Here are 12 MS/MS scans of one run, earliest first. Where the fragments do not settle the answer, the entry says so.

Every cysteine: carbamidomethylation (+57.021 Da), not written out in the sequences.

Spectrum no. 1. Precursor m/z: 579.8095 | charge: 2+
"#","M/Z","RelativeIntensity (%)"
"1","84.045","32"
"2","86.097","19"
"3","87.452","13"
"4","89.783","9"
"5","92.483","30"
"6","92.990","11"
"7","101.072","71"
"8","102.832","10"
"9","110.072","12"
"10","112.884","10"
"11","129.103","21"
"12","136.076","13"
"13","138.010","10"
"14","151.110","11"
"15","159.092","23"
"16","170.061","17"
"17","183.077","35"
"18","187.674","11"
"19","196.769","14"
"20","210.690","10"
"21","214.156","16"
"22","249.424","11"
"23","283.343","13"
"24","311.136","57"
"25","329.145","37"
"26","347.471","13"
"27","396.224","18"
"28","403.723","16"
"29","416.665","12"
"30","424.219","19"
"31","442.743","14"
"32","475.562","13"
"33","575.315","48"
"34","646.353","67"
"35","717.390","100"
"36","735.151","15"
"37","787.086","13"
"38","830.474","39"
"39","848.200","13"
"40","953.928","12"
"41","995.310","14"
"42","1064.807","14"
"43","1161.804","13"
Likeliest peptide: EAQIAAGTLER, probable
Modifications: none
Calculated mass: 1157.6041 Da
Peak assignments: E-H2O immonium = 84.045 | L/I immonium = 86.097 | Q immonium = 101.072 | b2-H2O+ = 183.077 | b3-H2O+ = 311.136 | b3+ = 329.145 | b4-H2O+ = 424.219 | y5+ = 575.315 | y6+ = 646.353 | y7+ = 717.390 | y8+ = 830.474

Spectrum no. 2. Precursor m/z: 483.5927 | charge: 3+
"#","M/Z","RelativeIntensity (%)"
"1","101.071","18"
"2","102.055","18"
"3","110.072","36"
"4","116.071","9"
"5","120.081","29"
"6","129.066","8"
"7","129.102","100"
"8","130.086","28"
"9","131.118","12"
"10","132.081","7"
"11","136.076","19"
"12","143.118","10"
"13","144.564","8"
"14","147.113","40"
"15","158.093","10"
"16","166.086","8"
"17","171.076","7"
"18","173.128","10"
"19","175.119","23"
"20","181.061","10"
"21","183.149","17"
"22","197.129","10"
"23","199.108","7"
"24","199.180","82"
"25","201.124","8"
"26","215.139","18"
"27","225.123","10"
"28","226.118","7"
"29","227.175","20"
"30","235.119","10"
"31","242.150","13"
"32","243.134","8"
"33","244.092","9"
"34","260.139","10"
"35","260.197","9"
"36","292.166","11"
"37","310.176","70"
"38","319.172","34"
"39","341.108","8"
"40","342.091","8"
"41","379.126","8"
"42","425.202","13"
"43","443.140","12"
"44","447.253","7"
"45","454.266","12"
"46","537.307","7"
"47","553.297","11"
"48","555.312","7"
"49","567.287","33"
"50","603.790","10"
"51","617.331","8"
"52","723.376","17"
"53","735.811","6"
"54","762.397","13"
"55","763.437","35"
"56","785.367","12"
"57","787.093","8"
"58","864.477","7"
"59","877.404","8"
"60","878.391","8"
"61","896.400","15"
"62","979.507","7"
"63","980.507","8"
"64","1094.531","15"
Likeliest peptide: ILQDDTPIKDYK, secure
Modifications: none
Calculated mass: 1447.7559 Da
Peak assignments: Q immonium = 101.071 | y1-H2O+ = 129.102 | y1-NH3+ = 130.086 | Y immonium = 136.076 | y1+ = 147.113 | a2+ = 199.180 | b2+ = 227.175 | y2-H2O+ = 292.166 | y2+ = 310.176 | y3+ = 425.202 | internal PIKD = 454.266 | y4+ = 553.297 | internal PIKDY = 617.331 | y6+ = 763.437 | y7+ = 864.477 | y8+ = 979.507 | y8+ 13C = 980.507 | y9+ = 1094.531

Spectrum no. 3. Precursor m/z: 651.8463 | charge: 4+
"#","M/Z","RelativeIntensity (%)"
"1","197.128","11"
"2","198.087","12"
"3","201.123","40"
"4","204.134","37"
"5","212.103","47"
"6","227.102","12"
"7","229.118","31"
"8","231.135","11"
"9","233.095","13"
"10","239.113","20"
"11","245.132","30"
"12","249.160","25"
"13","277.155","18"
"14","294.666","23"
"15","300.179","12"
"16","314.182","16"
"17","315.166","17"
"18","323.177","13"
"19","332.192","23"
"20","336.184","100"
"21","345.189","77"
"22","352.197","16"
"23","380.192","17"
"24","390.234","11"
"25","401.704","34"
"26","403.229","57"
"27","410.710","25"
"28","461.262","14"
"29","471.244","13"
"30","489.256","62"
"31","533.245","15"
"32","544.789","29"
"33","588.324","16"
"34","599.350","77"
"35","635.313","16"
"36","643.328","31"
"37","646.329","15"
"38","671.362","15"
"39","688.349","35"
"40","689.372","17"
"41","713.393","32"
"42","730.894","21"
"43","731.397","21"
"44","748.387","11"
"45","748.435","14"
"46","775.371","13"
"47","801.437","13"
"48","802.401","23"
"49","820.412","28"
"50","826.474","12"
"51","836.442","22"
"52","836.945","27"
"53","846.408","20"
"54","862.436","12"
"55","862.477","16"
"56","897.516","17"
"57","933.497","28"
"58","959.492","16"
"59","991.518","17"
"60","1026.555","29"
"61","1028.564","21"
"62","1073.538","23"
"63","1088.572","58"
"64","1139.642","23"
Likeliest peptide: HTLHVTMLPNPSHLEAINPVAQGK, secure
Modifications: none
Calculated mass: 2603.3642 Da
Peak assignments: internal PV = 197.128 | internal VT = 201.123 | y2+ = 204.134 | internal PN = 212.103 | internal TM = 233.095 | b2+ = 239.113 | b4++ = 245.132 | b5++ = 294.666 | y6++ = 300.179 | y3-H2O+ = 314.182 | y3-NH3+ = 315.166 | y3+ = 332.192 | b6-H2O++ = 336.184 | b6++ = 345.189 | b3+ = 352.197 | internal HLE = 380.192 | b7-H2O++ = 401.704 | y4+ = 403.229 | b7++ = 410.710 | a4+ = 461.262 | b4-H2O+ = 471.244 | b4+ = 489.256 | internal PNPSH = 533.245 | b5+ = 588.324 | y6+ = 599.350 | internal PSHLEA = 635.313 | internal PNPSHL = 646.329 | b6-H2O+ = 671.362 | b6+ = 689.372 | y7+ = 713.393 | y14++ = 730.894 | y14++ 13C = 731.397 | b7-H2O+ = 802.401 | b7+ = 820.412 | y8+ = 826.474 | y16++ = 836.442 | y16++ 13C = 836.945 | y9+ = 897.516 | b8+ = 933.497 | y10+ = 1026.555 | y11+ = 1139.642

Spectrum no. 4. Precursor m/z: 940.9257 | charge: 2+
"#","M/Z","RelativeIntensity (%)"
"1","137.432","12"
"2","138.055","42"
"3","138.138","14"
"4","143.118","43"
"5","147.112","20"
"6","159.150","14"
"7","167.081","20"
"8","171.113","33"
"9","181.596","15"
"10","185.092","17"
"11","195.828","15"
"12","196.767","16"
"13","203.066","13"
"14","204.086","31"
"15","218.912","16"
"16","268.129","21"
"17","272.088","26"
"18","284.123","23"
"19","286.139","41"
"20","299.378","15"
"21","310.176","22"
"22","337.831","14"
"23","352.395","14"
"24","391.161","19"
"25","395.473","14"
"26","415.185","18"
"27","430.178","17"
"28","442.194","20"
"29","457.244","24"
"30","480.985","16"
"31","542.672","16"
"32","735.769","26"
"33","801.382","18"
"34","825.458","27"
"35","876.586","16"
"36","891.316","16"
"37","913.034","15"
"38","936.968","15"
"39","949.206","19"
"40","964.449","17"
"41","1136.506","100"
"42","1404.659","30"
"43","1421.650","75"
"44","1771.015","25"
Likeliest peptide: AVDSSPSTPSMNSYFYK, probable
Modifications: none
Calculated mass: 1879.8298 Da
Peak assignments: a2+ = 143.118 | y1+ = 147.112 | b2+ = 171.113 | b3-H2O+ = 268.129 | b3+ = 286.139 | y2+ = 310.176 | internal PSMN = 430.178 | b5-H2O+ = 442.194 | y3+ = 457.244 | y9+ = 1136.506 | y12+ = 1421.650

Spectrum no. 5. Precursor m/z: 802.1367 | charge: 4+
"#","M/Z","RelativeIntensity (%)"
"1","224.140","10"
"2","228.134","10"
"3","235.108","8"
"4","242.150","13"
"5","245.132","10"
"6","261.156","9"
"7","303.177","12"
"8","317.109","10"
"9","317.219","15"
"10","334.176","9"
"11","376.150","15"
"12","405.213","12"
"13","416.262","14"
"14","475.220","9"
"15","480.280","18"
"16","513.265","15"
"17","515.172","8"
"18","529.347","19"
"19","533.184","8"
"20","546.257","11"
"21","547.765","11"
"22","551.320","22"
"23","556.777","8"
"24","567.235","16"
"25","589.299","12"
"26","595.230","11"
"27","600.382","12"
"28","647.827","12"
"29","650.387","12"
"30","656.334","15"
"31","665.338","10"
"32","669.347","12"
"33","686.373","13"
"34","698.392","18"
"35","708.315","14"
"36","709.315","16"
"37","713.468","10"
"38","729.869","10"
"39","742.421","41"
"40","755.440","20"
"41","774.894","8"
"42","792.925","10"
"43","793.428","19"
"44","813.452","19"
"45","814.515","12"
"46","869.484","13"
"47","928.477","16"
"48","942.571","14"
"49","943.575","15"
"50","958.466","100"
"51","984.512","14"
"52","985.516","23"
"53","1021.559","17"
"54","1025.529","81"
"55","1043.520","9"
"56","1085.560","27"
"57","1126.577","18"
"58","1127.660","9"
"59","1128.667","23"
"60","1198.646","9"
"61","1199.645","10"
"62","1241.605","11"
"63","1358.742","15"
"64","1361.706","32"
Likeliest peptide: QVIAHHPMQSISFASGGDTDTPDYVAYVAK, probable
Modifications: none
Calculated mass: 3204.5186 Da
Peak assignments: b2+ = 228.134 | internal SGGD = 317.109 | y3+ = 317.219 | internal YVA = 334.176 | internal PDY = 376.150 | internal AYVA = 405.213 | internal PDYV = 475.220 | y4+ = 480.280 | y9++ = 513.265 | internal PDYVA = 546.257 | y5+ = 551.320 | y6+ = 650.387 | b12-H2O++ = 656.334 | b12++ = 665.338 | b6-NH3+ = 669.347 | b6+ = 686.373 | internal PDYVAY = 709.315 | b13-H2O++ = 729.869 | y7+ = 813.452 | y8+ = 928.477 | y9+ = 1025.529 | y10+ = 1126.577 | y11+ = 1241.605

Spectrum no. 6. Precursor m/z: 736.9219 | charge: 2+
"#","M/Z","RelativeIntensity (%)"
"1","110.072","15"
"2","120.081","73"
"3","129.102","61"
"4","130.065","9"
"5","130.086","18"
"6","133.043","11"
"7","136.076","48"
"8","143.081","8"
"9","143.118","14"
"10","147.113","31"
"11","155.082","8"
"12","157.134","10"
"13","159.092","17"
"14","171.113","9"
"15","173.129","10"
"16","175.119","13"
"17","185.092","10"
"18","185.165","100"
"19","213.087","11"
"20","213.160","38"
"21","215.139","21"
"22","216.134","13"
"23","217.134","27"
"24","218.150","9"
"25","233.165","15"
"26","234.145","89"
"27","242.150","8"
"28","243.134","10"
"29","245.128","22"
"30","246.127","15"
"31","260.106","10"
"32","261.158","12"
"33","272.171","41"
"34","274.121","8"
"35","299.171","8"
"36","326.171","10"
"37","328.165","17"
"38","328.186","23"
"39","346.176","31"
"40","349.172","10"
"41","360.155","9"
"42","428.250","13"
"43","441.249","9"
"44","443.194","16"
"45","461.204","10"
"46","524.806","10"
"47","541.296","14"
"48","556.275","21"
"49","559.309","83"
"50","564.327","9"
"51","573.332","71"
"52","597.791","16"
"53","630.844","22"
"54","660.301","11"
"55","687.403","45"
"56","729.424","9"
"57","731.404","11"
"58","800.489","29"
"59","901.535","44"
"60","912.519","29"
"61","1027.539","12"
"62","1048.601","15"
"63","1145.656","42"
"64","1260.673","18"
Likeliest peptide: VIDPFTIKPLDSK, secure
Modifications: none
Calculated mass: 1471.8286 Da
Peak assignments: F immonium = 120.081 | y1-H2O+ = 129.102 | y1-NH3+ = 130.086 | y1+ = 147.113 | internal DP-CO = 185.092 | a2+ = 185.165 | internal DP = 213.087 | b2+ = 213.160 | internal TI = 215.139 | y2-H2O+ = 216.134 | internal PF-CO = 217.134 | y2+ = 234.145 | internal PF = 245.128 | internal IDP = 326.171 | internal PFT-H2O = 328.165 | b3+ = 328.186 | internal PFT = 346.176 | y3+ = 349.172 | internal DPF = 360.155 | internal DPFT = 461.204 | y9++ = 524.806 | y5-H2O+ = 541.296 | y5+ = 559.309 | y10-H2O++ = 564.327 | y10++ = 573.332 | y11++ = 630.844 | y6+ = 687.403 | y7+ = 800.489 | y8+ = 901.535 | y9+ = 1048.601 | y10+ = 1145.656 | y11+ = 1260.673

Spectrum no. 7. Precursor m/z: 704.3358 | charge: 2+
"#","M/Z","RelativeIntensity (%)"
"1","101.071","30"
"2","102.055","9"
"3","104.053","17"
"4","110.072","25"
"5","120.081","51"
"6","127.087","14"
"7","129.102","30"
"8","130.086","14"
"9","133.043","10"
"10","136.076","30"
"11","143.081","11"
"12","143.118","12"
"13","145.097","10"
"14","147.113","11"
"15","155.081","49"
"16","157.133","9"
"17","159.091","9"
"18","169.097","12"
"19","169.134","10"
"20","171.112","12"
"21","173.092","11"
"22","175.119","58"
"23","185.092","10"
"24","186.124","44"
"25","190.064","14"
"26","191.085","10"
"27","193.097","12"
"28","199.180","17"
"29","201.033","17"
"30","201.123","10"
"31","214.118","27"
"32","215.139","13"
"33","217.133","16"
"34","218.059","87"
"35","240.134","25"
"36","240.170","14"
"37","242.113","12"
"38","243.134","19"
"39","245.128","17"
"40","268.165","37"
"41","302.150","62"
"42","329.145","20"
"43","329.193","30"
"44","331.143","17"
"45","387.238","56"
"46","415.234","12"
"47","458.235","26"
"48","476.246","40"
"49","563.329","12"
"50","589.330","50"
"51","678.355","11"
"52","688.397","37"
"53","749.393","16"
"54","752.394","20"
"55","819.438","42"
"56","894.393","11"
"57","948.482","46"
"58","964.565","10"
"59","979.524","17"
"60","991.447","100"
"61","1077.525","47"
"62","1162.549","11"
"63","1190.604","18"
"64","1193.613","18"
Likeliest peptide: GCIEEMVLSVDR, secure
Modifications: only the fixed ones
Calculated mass: 1406.6534 Da
Peak assignments: E immonium = 102.055 | M immonium = 104.053 | C(cam) immonium = 133.043 | y1+ = 175.119 | a2+ = 190.064 | b2+ = 218.059 | b3+ = 331.143 | y4-H2O+ = 458.235 | y4+ = 476.246 | y5+ = 589.330 | y6+ = 688.397 | y7+ = 819.438 | y8+ = 948.482 | y9+ = 1077.525 | y10+ = 1190.604

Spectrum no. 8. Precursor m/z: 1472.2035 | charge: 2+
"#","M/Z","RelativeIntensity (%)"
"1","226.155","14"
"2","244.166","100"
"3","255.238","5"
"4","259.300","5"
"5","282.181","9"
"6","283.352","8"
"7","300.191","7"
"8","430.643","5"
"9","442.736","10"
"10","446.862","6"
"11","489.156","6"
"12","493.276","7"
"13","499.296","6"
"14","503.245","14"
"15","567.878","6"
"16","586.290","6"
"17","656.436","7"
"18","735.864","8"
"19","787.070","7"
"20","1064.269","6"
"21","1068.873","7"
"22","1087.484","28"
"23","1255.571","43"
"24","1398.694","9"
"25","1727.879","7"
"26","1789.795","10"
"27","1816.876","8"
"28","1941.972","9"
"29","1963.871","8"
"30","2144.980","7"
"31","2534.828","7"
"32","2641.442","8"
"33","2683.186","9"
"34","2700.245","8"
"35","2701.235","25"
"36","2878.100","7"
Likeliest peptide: VSILEDAALDSFHSQISQQAANDSGDPK, uncertain
Peak assignments: y2-H2O+ = 226.155 | y2+ = 244.166 | b3-H2O+ = 282.181 | b3+ = 300.191 | y5+ = 503.245 | b13+ = 1398.694 | b18+ = 1941.972 | y20+ = 2144.980 | b26-NH3+ = 2683.186 | b26+ = 2700.245 | b26+ 13C = 2701.235

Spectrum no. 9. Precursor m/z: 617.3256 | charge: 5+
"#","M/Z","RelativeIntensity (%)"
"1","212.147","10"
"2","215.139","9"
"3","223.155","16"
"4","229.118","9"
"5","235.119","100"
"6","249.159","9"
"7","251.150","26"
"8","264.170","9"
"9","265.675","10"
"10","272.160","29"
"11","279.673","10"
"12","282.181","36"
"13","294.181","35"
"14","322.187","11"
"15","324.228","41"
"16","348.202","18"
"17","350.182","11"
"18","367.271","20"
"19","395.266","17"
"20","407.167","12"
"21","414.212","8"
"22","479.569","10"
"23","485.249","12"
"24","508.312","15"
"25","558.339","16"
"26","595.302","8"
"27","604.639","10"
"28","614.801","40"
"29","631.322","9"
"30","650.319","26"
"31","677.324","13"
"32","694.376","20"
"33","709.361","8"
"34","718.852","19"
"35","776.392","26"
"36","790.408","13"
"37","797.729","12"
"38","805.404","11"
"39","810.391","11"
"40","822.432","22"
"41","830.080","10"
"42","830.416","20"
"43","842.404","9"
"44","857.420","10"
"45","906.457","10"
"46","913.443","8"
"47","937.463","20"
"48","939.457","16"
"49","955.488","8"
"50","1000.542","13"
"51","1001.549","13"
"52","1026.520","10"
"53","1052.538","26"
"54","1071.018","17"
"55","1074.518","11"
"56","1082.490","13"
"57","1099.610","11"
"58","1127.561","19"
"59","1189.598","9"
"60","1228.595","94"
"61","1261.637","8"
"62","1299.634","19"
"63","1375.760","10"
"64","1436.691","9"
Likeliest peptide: SIAPILPHLAEEVYLHAPGHDQGETLFK, secure
Modifications: none
Calculated mass: 3081.5924 Da
Peak assignments: internal TL = 215.139 | internal HL-CO = 223.155 | internal EV = 229.118 | internal PH = 235.119 | internal HL = 251.150 | b3+ = 272.160 | internal IAP = 282.181 | y2+ = 294.181 | internal HLA = 322.187 | internal PIL = 324.228 | internal LPH = 348.202 | internal IAPI = 395.266 | internal PGHD = 407.167 | internal YLH = 414.212 | y13+++ = 479.569 | internal YLHA = 485.249 | y4+ = 508.312 | internal PILPH = 558.339 | y16+++ = 604.639 | y11++ = 614.801 | y12++ = 650.319 | internal PHLAEE = 677.324 | y6+ = 694.376 | y13++ = 718.852 | y21+++ = 797.729 | y7-NH3+ = 805.404 | y7+ = 822.432 | y22+++ = 830.080 | y22+++ 13C = 830.416 | y16++ = 906.457 | y8+ = 937.463 | y19++ = 1071.018 | y9+ = 1074.518 | y20++ = 1127.561 | y11+ = 1228.595 | y12+ = 1299.634 | y13+ = 1436.691

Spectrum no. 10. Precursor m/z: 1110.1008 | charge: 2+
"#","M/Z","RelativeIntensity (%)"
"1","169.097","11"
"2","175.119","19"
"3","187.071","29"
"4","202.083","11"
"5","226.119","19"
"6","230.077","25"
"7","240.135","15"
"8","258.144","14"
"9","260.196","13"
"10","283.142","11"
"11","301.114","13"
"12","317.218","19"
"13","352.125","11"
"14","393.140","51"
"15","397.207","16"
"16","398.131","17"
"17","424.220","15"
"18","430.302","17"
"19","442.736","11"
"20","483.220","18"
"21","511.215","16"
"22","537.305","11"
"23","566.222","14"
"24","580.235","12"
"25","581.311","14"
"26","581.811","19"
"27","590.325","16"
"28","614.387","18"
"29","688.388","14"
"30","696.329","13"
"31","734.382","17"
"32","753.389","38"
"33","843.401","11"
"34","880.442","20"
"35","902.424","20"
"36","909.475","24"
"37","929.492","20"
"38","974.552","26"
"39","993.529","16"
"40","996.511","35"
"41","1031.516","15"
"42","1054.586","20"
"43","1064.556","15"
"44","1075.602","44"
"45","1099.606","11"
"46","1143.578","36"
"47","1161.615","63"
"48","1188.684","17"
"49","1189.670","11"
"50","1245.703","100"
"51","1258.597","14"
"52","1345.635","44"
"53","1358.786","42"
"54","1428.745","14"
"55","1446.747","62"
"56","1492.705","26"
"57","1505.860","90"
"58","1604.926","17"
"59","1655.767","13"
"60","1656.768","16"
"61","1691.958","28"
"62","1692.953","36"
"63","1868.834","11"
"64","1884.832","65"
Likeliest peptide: NGEGGLSVFLGLTGTKEELGLK, secure
Modifications: none
Calculated mass: 2218.1845 Da
Peak assignments: internal GLS-H2O = 240.135 | internal GLS = 258.144 | y2+ = 260.196 | b3+ = 301.114 | y3+ = 317.218 | b5-NH3+ = 398.131 | y4+ = 430.302 | b6-NH3+ = 511.215 | y6+ = 688.388 | b8-H2O+ = 696.329 | b9-H2O+ = 843.401 | y9+ = 974.552 | b11+ = 1031.516 | y10+ = 1075.602 | y11+ = 1188.684 | y12+ = 1245.703 | y13+ = 1358.786 | y14+ = 1505.860 | y15+ = 1604.926 | y16+ = 1691.958 | y16+ 13C = 1692.953

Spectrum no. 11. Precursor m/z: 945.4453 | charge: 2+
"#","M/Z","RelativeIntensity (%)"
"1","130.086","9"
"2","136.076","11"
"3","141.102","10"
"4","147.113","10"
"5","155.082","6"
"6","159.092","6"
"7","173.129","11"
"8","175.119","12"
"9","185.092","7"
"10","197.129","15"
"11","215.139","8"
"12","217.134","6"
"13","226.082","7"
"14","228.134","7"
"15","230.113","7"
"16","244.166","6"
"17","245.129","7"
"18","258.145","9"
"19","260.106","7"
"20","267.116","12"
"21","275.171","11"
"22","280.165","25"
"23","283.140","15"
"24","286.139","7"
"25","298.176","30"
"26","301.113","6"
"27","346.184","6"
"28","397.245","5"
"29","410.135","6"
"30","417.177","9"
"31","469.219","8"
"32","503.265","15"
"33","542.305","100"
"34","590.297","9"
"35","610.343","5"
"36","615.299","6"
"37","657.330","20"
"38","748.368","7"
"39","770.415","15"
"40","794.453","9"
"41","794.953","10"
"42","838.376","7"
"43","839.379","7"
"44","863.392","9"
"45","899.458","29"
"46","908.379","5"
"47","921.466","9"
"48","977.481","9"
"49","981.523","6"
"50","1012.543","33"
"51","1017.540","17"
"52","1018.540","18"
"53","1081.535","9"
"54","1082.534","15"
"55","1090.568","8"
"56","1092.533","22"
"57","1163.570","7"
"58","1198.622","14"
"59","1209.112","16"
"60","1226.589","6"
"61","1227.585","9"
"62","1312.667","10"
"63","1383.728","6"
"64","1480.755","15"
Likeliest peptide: MYDPANWLEIDPVNGR, secure
Modifications: none
Calculated mass: 1888.8778 Da
Peak assignments: Y immonium = 136.076 | W immonium = 159.092 | y1+ = 175.119 | a2+ = 267.116 | internal PAN = 283.140 | y3+ = 346.184 | b3+ = 410.135 | internal PANW = 469.219 | y5+ = 542.305 | y6+ = 657.330 | y7+ = 770.415 | y8+ = 899.458 | y9+ = 1012.543 | y10+ = 1198.622 | y11+ = 1312.667 | y13+ = 1480.755

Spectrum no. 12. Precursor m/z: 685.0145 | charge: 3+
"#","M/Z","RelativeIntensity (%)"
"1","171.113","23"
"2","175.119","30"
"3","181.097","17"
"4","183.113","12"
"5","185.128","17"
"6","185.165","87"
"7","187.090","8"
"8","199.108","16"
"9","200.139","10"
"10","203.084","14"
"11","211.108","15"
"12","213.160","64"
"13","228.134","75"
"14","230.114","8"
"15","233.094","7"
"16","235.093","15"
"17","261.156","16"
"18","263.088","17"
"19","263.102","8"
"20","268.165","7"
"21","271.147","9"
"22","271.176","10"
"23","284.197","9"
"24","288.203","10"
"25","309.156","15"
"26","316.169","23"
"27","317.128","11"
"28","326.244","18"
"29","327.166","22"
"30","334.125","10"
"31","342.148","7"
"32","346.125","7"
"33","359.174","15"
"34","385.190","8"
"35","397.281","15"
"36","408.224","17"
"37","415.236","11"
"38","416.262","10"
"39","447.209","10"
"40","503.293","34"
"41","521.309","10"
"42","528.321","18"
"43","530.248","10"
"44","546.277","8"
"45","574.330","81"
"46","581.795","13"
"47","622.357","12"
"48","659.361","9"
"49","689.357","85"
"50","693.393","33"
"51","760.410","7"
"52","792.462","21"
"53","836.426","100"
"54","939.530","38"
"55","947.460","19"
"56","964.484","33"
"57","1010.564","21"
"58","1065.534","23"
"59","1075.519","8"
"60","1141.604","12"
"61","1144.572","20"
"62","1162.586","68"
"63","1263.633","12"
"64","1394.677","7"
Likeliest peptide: LVLAMMMTPTQFDASQLR, secure
Modifications: none
Calculated mass: 2052.0206 Da
Peak assignments: internal TP-CO = 171.113 | y1+ = 175.119 | internal TP-H2O = 181.097 | internal LA = 185.128 | a2+ = 185.165 | internal TP = 199.108 | internal AM = 203.084 | b2+ = 213.160 | internal TQ = 230.114 | internal MT = 233.094 | internal MM-CO = 235.093 | internal MM = 263.088 | internal FD = 263.102 | y2-NH3+ = 271.176 | internal VLA = 284.197 | y2+ = 288.203 | internal PTQ-H2O = 309.156 | internal LAM = 316.169 | b3+ = 326.244 | internal PTQ = 327.166 | internal AMM = 334.125 | b4+ = 397.281 | internal VLAM = 415.236 | y3+ = 416.262 | internal LAMM = 447.209 | y4+ = 503.293 | b5+ = 528.321 | y5+ = 574.330 | y10++ = 581.795 | b6+ = 659.361 | y6+ = 689.357 | y7+ = 836.426 | y8-NH3+ = 947.460 | y8+ = 964.484 | y9+ = 1065.534 | y10-H2O+ = 1144.572 | y10+ = 1162.586 | y11+ = 1263.633 | y12+ = 1394.677

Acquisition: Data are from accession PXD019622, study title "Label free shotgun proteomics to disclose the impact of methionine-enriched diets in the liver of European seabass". Sampled organism(s): Dicentrarchus labrax. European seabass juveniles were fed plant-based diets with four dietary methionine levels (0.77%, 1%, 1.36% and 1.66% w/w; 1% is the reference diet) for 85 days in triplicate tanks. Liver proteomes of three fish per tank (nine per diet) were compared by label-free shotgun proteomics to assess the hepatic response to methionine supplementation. Sample conditions: material: liver; time: 85 days of feeding. The protein sample was treated with trypsin for digestion. Analysis was carried out on Q Exactive.